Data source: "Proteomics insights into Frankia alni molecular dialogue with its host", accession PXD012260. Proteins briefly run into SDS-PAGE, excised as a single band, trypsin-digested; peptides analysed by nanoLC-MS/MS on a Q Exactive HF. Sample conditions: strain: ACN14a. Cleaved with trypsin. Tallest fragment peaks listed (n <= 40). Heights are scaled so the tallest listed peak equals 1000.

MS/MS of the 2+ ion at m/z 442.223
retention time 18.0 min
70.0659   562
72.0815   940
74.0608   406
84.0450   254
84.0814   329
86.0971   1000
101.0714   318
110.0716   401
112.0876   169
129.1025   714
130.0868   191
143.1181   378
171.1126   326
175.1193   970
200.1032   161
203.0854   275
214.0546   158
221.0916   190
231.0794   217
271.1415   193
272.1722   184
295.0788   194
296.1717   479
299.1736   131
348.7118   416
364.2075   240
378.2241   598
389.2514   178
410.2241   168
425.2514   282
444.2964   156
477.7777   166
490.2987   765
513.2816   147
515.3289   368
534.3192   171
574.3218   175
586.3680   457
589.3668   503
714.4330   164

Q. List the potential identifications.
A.
* M(+15.99)M(+15.99)VTTLR | almost certain

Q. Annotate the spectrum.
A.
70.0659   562 [?]
72.0815   940 [Imm-V]
74.0608   406 [Imm-T]
84.0450   254 [?]
84.0814   329 [?]
86.0971   1000 [Imm-L/I]
101.0714   318 [?]
110.0716   401 [?]
112.0876   169 [Imm-R-NH3]
129.1025   714 [?]
130.0868   191 [?]
143.1181   378 [?]
171.1126   326 [?]
175.1193   970 [y1]
200.1032   161 [?]
203.0854   275 [?]
214.0546   158 [?]
221.0916   190 [?]
231.0794   217 [b2-CH4SO]
271.1415   193 [?]
272.1722   184 [?]
295.0788   194 [b2]
296.1717   479 [?]
299.1736   131 [?]
348.7118   416 [?]
364.2075   240 [?]
378.2241   598 [?]
389.2514   178 [y3]
410.2241   168 [parent-CH4SO^2]
425.2514   282 [?]
444.2964   156 [?]
477.7777   166 [?]
490.2987   765 [y4]
513.2816   147 [?]
515.3289   368 [?]
534.3192   171 [?]
574.3218   175 [?]
586.3680   457 [?]
589.3668   503 [y5]
714.4330   164 [?]
Apparently also in the isolation window: VAQAAAVVR [z=2] - b2 171.11, b3 299.17, y4 444.30, y5 515.33, y6 586.37